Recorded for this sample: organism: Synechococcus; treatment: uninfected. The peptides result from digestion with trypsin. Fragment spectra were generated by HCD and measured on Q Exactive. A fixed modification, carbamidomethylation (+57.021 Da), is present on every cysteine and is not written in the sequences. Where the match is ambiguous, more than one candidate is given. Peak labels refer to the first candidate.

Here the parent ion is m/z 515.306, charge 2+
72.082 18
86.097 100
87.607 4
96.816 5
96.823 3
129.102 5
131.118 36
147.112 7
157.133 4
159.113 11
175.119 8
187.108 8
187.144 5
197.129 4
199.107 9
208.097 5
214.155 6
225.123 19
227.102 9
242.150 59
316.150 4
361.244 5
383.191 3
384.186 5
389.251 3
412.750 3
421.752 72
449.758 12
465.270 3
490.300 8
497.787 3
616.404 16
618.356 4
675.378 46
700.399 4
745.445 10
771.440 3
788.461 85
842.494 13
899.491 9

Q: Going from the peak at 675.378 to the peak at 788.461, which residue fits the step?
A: Taking the difference yields 113.083, in agreement with leucine or isoleucine (L/I), residue mass 113.084.

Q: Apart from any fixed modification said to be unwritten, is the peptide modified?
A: Nope.

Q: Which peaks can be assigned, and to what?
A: 175.119: y1 +R; 389.251: y3 +LT; 490.300: y4 +T; 618.356: y5 +Q; 675.378: y6 +G; 788.461: y7 +L; 242.150: b2 +LQ; 771.440: y7-NH3; 899.491: y8-NH3; 449.758: y8-H2O++; 225.123: b2-NH3; 214.155: a2; 86.097: imm. L/I

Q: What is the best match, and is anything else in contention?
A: LQLGQTLTR
Est. probability: 0.99
Likely co-fragmented peptide: VSPEGVVTLK, 2+, precursor 514.80. Ions: 147.112: y1; 187.108: b2; 361.244: y3; 616.404: y6; 745.445: y7; 842.494: y8